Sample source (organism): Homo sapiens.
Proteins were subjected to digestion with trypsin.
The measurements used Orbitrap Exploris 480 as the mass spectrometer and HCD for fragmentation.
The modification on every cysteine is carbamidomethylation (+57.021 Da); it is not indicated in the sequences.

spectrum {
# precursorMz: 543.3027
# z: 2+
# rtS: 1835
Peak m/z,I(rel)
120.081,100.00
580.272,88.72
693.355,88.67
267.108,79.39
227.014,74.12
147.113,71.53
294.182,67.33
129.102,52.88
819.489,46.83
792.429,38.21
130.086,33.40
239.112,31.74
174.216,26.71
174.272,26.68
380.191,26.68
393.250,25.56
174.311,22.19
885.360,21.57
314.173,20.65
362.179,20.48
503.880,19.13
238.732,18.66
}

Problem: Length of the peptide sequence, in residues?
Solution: A total of 9 residues.

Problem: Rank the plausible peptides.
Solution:
* HELAEIVFK [99%]

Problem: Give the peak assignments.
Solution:
147.113	y1
294.182	y2
393.250	y3
819.489	y7
267.108	b2
380.191	b3
580.272	b5
693.355	b6
792.429	b7
129.102	y1-18
130.086	y1-17
362.179	b3-18
239.112	a2
314.173	int. ELA
120.081	imm F

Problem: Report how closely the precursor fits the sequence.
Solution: By calculation the m/z is 543.3031, which means an error of -0.8 ppm.

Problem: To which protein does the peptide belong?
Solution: Small ribosomal subunit protein uS17m (MRPS17, Q9Y2R5), residues 79 to 87.